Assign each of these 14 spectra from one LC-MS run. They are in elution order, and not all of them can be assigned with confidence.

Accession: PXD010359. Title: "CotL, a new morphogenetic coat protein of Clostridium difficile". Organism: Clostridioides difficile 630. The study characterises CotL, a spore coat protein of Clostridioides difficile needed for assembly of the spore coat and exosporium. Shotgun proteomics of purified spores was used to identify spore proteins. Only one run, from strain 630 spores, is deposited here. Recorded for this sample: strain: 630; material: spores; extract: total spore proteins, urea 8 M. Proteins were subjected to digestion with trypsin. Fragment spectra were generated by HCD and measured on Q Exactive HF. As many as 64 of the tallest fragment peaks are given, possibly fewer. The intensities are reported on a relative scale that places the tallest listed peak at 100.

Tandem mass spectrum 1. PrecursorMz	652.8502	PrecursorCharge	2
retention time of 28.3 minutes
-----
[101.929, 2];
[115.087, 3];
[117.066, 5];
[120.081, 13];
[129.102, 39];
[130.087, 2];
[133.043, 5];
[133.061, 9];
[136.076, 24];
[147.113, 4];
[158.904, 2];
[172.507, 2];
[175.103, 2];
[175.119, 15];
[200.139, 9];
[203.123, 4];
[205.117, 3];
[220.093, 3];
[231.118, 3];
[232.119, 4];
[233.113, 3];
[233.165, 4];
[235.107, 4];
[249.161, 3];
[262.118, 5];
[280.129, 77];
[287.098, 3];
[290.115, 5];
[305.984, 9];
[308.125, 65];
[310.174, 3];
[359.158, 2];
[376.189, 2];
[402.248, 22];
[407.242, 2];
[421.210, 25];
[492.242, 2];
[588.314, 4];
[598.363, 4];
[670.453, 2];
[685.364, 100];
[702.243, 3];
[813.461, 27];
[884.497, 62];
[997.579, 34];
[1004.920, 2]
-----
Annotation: 175.12 (y1), 402.25 (y3), 588.31 (y5), 685.36 (y6), 813.46 (y7), 884.50 (y8), 997.58 (y9), 308.13 (b2), 421.21 (b3), 492.24 (b4), 290.12 (b2-H2O), 117.07 (a1), 280.13 (a2), 200.14 (internal AK), 136.08 (Imm-Y)
Proposed sequence: [Carbamidomethyl]-SYIAKPADVQR
P(correct): 70%
Other candidates: none of these (30%)

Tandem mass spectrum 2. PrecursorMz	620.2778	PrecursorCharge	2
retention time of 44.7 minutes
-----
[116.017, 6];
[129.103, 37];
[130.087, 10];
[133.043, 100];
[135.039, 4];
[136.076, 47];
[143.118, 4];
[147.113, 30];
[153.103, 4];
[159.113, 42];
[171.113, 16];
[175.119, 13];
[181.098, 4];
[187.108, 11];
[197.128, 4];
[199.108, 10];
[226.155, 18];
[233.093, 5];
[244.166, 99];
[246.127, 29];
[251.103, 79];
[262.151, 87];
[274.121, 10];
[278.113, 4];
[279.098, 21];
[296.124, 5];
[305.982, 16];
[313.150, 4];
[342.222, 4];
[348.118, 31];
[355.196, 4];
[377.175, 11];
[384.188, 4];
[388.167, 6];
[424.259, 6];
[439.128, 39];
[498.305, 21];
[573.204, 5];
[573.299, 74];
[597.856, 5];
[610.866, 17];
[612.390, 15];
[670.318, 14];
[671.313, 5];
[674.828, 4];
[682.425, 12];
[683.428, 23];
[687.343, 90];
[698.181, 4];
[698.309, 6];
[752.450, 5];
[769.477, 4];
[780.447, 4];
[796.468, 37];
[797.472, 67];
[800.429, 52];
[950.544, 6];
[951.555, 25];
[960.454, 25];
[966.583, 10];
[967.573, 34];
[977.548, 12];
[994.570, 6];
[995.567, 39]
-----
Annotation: 175.12 (y1), 262.15 (y2), 377.18 (y3), 573.30 (y5), 687.34 (y6), 800.43 (y7), 960.45 (y8), 279.10 (b2), 439.13 (b3), 670.32 (y6-NH3), 251.10 (a2), 388.17 (internal C[Carbamidomethyl]IN), 424.26 (internal INPV), 133.04 (Imm-C(cam)), 136.08 (Imm-Y)
Proposed sequence: DYC[Carbamidomethyl]INPVDSR with an M+1 precursor
P(correct): 99%
Formula: C51H79N15O19S | Calculated monoisotopic mass: 1237.5397 Da | Bond coverage: 7 of 9 | Protein: Phosphoribosylformylglycinamidine synthase (purL, Q18CW3)

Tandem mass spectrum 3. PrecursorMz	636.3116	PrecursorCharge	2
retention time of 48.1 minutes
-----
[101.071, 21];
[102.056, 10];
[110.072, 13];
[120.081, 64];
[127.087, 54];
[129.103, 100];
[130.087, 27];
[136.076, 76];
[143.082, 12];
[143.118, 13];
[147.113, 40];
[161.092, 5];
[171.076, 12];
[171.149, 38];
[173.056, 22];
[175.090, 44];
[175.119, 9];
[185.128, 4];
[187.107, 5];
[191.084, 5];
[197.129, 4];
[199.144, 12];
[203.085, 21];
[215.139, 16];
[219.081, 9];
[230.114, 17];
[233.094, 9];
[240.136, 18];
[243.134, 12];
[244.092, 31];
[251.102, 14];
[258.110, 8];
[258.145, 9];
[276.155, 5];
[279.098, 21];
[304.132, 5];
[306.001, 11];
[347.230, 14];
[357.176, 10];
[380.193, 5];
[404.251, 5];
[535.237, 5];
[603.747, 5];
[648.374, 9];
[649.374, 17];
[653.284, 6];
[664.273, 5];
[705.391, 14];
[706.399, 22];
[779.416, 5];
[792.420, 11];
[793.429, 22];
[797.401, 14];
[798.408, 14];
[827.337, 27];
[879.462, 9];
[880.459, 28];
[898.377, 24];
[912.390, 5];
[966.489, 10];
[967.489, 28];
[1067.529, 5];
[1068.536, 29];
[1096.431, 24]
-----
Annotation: 147.11 (y1), 347.23 (y3), 648.37 (y6), 705.39 (y7), 792.42 (y8), 879.46 (y9), 966.49 (y10), 1067.53 (y11), 203.09 (b2), 304.13 (b3), 129.10 (y1-H2O), 130.09 (y1-NH3), 175.09 (a2), 120.08 (Imm-F), 649.37 (y6 13C), 706.40 (y7 13C), 793.43 (y8 13C), 880.46 (y9 13C), 967.49 (y10 13C), 1068.54 (y11 13C)
Proposed sequence: AMTSSSGPGFSLK with an M+2 precursor
P(correct): 99%
Formula: C54H88N14O19S | Calculated monoisotopic mass: 1268.6071 Da | Bond coverage: 8 of 12 | Protein: Flavodoxin/ferredoxin oxidoreductase alpha subunit (CD630_24290, Q182B5)

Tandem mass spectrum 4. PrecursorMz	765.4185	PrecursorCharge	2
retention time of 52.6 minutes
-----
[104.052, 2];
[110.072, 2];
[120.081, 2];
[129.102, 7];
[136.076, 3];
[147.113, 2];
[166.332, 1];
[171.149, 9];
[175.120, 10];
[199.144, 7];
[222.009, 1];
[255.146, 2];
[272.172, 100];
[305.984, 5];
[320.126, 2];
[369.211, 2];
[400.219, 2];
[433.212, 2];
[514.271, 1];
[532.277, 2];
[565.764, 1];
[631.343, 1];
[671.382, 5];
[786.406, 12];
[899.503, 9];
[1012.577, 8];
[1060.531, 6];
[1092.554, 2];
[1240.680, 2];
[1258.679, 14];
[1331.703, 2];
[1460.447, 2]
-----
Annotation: 175.12 (y1), 272.17 (y2), 671.38 (y6), 786.41 (y7), 899.50 (y8), 1012.58 (y9), 1331.70 (y12), 199.14 (b2), 631.34 (b6), 1258.68 (b12), 255.15 (y2-NH3), 369.21 (b4-H2O), 1240.68 (b12-H2O), 171.15 (a2), 320.13 (internal STM), 400.22 (internal N[Deamidated]GVK), 433.21 (internal STML), 104.05 (Imm-M)
Proposed sequence: VVSTMLIN[Deamidated]GVKDPR
P(correct): 99%
Formula: C66H116N18O21S | Calculated monoisotopic mass: 1528.8283 Da | Bond coverage: 7 of 13 | Protein: Ribosome-binding factor A (rbfA, Q18BH6)

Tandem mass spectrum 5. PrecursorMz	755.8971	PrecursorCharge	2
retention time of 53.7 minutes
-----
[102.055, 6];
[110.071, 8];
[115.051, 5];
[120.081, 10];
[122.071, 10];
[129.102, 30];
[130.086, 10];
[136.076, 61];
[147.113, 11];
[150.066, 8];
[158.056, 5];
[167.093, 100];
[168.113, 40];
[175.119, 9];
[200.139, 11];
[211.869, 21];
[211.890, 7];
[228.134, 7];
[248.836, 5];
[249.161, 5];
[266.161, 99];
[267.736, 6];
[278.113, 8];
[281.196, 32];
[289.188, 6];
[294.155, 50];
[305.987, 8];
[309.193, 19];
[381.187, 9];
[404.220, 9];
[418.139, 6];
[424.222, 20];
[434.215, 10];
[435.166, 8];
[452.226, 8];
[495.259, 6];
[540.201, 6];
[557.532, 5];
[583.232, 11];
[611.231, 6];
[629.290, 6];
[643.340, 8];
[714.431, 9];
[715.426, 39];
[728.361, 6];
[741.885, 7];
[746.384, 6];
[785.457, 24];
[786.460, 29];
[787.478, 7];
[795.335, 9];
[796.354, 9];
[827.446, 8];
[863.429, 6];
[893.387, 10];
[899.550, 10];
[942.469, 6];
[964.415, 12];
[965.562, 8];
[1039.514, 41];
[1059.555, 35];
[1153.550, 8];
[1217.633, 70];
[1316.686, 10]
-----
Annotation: 147.11 (y1), 289.19 (y3), 404.22 (y4), 1059.56 (y11), 1217.63 (y13), 1316.69 (y14), 294.16 (b2), 381.19 (b3), 452.23 (b4), 129.10 (y1-H2O), 130.09 (y1-NH3), 200.14 (y2-H2O), 434.22 (b4-H2O), 167.09 (a1), 266.16 (a2), 110.07 (Imm-H)
Proposed sequence: H[Carbamidomethyl]VSAPSGTSILDAAK
P(correct): 70%
Other candidates: [Carbamidomethyl]-HVSAPSGTSILDAAK (20%); none of these (10%)
Protein: Iron-only hydrogenase, catalytic subunit HymC-like (CD630_34070, Q180Q5)

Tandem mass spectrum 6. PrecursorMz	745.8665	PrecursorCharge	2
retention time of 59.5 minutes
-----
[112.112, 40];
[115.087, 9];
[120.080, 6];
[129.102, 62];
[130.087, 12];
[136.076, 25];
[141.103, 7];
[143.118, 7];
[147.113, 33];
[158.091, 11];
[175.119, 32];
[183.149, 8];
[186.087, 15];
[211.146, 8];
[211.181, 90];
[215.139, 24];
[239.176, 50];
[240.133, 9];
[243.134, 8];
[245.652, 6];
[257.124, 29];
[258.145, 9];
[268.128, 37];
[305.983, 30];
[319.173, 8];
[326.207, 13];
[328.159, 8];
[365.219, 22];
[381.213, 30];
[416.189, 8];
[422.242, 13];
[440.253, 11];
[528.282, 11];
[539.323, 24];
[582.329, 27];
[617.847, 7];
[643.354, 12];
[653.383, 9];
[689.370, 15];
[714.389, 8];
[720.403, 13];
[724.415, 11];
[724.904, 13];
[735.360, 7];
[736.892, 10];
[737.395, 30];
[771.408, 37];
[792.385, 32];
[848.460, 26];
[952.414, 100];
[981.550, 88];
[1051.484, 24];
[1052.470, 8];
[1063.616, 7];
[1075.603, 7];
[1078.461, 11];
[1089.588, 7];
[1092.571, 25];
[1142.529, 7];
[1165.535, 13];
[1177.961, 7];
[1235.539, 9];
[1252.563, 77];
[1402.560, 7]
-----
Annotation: 175.12 (y1), 319.17 (y3), 735.36 (y7), 792.39 (y8), 952.41 (y9), 1051.48 (y10), 1165.54 (y11), 1252.56 (y12), 239.18 (b2), 326.21 (b3), 440.25 (b4), 539.32 (b5), 158.09 (y1-NH3), 1235.54 (y12-NH3), 422.24 (b4-H2O), 211.18 (a2)
Proposed sequence: [Delta:H(2)C(2)]-VLSNVC[Carbamidomethyl]GSETVSGR
P(correct): 80%
Other candidates: none of these (20%)

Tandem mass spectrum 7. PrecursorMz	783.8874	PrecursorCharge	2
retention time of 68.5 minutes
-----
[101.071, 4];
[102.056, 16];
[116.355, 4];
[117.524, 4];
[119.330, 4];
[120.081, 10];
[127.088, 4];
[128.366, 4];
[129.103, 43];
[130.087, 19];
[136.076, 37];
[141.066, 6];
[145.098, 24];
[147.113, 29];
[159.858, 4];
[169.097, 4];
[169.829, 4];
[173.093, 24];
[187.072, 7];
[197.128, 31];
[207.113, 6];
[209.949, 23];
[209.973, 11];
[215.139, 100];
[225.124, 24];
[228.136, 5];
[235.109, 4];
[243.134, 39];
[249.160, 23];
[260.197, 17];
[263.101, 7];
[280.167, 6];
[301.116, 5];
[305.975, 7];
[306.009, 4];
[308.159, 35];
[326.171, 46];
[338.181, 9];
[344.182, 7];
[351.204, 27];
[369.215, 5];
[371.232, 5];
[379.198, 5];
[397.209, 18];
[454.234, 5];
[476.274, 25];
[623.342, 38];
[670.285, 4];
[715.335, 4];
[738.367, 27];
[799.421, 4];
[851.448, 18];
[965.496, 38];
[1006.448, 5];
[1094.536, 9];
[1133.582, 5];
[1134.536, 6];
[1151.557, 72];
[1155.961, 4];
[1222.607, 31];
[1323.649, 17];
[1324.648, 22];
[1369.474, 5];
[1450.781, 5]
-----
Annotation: 147.11 (y1), 260.20 (y2), 476.27 (y4), 623.34 (y5), 738.37 (y6), 851.45 (y7), 965.50 (y8), 1094.54 (y9), 1151.56 (y10), 1222.61 (y11), 1323.65 (y12), 243.13 (b2), 344.18 (b3), 715.34 (b7), 129.10 (y1-H2O), 130.09 (y1-NH3), 371.23 (y3-H2O), 1134.54 (y10-NH3), 225.12 (b2-H2O), 326.17 (b3-H2O), 397.21 (b4-H2O), 454.23 (b5-H2O), 102.06 (a1), 215.14 (a2), 145.10 (internal TA-CO), 173.09 (internal TA), 187.07 (internal GE), 207.11 (internal FS-CO), 228.14 (internal NL), 235.11 (internal FS), 263.10 (internal DF), 301.12 (internal GEN), 120.08 (Imm-F), 1324.65 (y12 13C)
Proposed sequence: ELTAGENLDFSEIK with an M+1 precursor
P(correct): 99%
Formula: C68H108N16O26 | Calculated monoisotopic mass: 1564.7621 Da | Bond coverage: 11 of 13 | Protein: Molybdopterin molybdenumtransferase (CD630_20690, Q188D6)

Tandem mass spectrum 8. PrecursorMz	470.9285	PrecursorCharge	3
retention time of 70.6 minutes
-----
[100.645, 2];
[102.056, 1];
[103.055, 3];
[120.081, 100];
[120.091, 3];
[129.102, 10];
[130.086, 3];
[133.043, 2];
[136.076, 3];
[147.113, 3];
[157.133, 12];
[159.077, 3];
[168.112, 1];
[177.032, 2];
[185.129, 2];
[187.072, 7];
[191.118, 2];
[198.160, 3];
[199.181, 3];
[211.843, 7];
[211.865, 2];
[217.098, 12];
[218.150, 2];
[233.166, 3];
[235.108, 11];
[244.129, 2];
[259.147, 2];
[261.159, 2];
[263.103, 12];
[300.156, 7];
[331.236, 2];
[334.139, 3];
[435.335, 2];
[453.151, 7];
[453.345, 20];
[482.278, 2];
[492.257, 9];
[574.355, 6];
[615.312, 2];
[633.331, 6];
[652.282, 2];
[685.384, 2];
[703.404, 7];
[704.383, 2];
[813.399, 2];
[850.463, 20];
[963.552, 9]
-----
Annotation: 147.11 (y1), 218.15 (y2), 331.24 (y3), 574.36 (y5), 703.40 (y6), 850.46 (y7), 963.55 (y8), 482.28 (y8²⁺), 263.10 (b2), 334.14 (b3), 129.10 (y1-H2O), 130.09 (y1-NH3), 685.38 (y6-H2O), 235.11 (a2), 157.13 (internal AI-CO), 159.08 (internal DA-CO), 185.13 (internal AI), 187.07 (internal DA), 233.17 (internal IF-CO), 244.13 (internal DK), 261.16 (internal IF), 300.16 (internal DAI), 102.06 (Imm-E), 120.08 (Imm-F)
Proposed sequence: FDAIIFEDKIAK with an M+1 precursor
P(correct): 99%
Formula: C67H104N14O19 | Calculated monoisotopic mass: 1408.7602 Da | Bond coverage: 9 of 11 | Protein: Ion-translocating oxidoreductase complex subunit B (rnfB, Q18B01)

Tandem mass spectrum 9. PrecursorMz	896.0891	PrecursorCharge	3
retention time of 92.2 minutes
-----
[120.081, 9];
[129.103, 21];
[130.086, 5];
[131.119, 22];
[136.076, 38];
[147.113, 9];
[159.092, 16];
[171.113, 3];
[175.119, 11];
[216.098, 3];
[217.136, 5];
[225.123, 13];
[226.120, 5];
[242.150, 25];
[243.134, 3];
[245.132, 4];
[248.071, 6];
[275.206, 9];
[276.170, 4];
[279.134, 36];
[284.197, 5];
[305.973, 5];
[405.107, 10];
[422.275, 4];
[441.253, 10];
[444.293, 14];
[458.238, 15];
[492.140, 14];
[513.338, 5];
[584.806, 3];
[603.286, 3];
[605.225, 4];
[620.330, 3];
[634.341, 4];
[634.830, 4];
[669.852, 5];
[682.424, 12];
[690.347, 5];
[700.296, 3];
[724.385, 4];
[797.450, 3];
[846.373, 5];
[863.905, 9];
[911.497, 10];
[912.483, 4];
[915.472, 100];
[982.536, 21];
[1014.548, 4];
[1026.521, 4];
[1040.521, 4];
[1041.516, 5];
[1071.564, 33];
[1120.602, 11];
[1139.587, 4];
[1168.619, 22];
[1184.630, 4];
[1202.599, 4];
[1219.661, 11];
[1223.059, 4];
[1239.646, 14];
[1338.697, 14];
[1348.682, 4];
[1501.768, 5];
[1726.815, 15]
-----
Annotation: 147.11 (y1), 275.21 (y2), 422.28 (y3), 682.42 (y5), 797.45 (y6), 911.50 (y7), 982.54 (y8), 1168.62 (y9), 584.81 (y9²⁺), 1239.65 (y10), 620.33 (y10²⁺), 1726.82 (y14), 863.91 (y14²⁺), 242.15 (b2), 846.37 (b7), 129.10 (y1-H2O), 130.09 (y1-NH3), 225.12 (b2-NH3), 405.11 (internal C[Carbamidomethyl]ED), 492.14 (internal SC[Carbamidomethyl]ED), 120.08 (Imm-F), 159.09 (Imm-W)
Proposed sequence: IQSC[Carbamidomethyl]EDLLDDEQAWANDFLFKK with an M+1 precursor
P(correct): 99%
Formula: C119H177N29O40S | Calculated monoisotopic mass: 2684.2428 Da | Bond coverage: 12 of 21 | Protein: (R)-2-hydroxy-4-methylpentanoate CoA-transferase (hadA, Q5U921)

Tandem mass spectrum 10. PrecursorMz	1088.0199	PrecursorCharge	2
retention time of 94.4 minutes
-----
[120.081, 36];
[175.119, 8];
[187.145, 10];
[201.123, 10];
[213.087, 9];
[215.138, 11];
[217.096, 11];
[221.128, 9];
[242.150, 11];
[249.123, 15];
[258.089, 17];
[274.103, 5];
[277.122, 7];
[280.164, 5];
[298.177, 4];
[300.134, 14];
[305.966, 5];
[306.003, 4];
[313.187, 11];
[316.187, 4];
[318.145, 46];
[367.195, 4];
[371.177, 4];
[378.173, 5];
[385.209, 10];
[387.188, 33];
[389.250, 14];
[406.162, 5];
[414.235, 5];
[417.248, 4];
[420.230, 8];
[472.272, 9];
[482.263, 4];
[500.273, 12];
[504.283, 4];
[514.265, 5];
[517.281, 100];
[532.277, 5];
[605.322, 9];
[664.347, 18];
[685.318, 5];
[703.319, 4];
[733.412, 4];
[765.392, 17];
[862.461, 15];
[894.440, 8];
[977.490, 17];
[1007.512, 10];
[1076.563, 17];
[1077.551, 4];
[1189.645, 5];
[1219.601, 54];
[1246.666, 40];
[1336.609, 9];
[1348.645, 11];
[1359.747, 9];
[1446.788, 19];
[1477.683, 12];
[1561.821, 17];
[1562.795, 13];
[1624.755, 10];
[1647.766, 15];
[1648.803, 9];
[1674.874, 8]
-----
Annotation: 420.23 (y3), 517.28 (y4), 664.35 (y5), 765.39 (y6), 894.44 (y7), 1007.51 (y8), 1219.60 (y10), 1348.65 (y11), 1477.68 (y12), 1624.76 (y13), 217.10 (b2-H2O), 318.15 (b3-H2O), 532.28 (b5-H2O), 187.15 (internal TL-CO), 213.09 (internal PD), 215.14 (internal TL), 221.13 (internal TF-CO), 249.12 (internal TF), 258.09 (internal PC[Carbamidomethyl]), 298.18 (internal TLT-H2O), 316.19 (internal TLT), 371.18 (internal PC[Carbamidomethyl]L), 406.16 (internal FEE), 120.08 (Imm-F)
Proposed sequence: FSTLTFEEPDLETFPC[Carbamidomethyl]LK with an M+1 precursor
P(correct): 99%
Formula: C100H148N20O32S | Calculated monoisotopic mass: 2173.0289 Da | Bond coverage: 10 of 17 | Protein: 1-deoxy-D-xylulose 5-phosphate reductoisomerase (dxr, Q185R8)

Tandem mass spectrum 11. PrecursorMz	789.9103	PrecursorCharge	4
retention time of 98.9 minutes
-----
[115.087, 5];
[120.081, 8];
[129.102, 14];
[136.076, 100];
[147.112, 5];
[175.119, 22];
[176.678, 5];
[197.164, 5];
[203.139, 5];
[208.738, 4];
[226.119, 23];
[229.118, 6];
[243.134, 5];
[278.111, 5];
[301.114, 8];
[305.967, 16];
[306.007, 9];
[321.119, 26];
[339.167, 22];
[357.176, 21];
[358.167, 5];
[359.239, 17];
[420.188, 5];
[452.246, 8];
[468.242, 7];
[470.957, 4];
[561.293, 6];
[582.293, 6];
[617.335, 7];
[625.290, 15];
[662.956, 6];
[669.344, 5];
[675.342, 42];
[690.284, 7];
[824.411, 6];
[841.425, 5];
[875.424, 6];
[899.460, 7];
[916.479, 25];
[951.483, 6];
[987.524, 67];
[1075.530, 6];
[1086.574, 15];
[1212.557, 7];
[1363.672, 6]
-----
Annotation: 175.12 (y1), 359.24 (y3), 561.29 (y5), 675.34 (y6), 916.48 (y8), 987.52 (y9), 1086.57 (y10), 1363.67 (y12), 243.13 (b2), 357.18 (b3), 841.43 (b8), 899.46 (y8-NH3), 339.17 (b3-H2O), 452.25 (b4-H2O), 824.41 (b8-NH3), 226.12 (internal PQ), 229.12 (internal DL), 278.11 (internal NY), 301.11 (internal GQD), 625.29 (internal PQVGQD), 136.08 (Imm-Y)
Proposed sequence: ELNLQSGVNPQVGQDLVNYVAQLNSDAIR with an M+2 precursor
P(correct): 85%
Other candidates: none of these (15%)
Formula: C135H220N40O47 | Calculated monoisotopic mass: 3153.6055 Da | Bond coverage: 11 of 28 | Protein: Spore coat protein CotB (cotB, Q18C29)

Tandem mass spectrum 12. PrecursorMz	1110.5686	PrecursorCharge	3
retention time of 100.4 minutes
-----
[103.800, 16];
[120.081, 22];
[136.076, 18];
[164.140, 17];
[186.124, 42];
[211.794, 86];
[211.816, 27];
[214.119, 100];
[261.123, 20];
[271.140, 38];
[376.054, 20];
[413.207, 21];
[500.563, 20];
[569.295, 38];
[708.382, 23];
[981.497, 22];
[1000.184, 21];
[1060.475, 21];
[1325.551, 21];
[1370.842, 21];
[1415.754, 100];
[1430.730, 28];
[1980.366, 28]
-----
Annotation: 1415.75 (y12), 708.38 (y12²⁺), 214.12 (b2), 271.14 (b3), 186.12 (a2), 261.12 (internal PY), 569.30 (internal PLSGVD), 120.08 (Imm-F), 136.08 (Imm-Y)
Proposed sequence: NVGLSPLSGVDPSEVFDVTPYAVATDKYFIK with an M+1 precursor
P(correct): 60%
Other candidates: none of these (40%)

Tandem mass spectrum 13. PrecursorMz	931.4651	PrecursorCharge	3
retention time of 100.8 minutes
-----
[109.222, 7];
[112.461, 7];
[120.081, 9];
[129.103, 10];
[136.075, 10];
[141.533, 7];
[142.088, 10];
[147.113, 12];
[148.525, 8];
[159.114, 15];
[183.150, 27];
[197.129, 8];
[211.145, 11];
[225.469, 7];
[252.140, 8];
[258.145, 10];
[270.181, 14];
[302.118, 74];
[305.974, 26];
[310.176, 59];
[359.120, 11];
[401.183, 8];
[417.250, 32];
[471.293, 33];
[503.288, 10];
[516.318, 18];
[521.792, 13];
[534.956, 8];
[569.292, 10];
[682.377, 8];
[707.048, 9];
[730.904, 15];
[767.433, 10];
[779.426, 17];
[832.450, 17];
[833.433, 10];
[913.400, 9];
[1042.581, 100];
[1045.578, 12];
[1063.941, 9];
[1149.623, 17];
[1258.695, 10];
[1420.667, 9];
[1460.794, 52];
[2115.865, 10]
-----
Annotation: 147.11 (y1), 503.29 (y4), 832.45 (y7), 1042.58 (y9), 521.79 (y9²⁺), 359.12 (b3), 129.10 (y1-H2O), 258.15 (y2-H2O), 120.08 (Imm-F), 136.08 (Imm-Y)
Proposed sequence: NDEVQ[Deamidated]LGLDYGFDGIIPISELNIEK
P(correct): 45%
Other candidates: NDEVQLGLDYGFDGIIPISELNIEK with an M+1 precursor (10%); none of these (45%)

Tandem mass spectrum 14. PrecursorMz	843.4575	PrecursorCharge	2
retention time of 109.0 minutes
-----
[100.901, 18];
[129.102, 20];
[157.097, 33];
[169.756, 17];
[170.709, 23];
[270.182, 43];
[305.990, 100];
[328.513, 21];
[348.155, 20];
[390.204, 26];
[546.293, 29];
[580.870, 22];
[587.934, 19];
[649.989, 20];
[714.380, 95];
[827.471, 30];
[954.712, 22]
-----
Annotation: 714.38 (y6), 827.47 (y7), 157.10 (b1), 270.18 (b2), 546.29 (b4), 129.10 (a1), 348.16 (internal FEA), 390.20 (internal LFE)
Proposed sequence: [Carbamyl]-LLFEALELPINENK
P(correct): 40%
Other candidates: none of these (60%)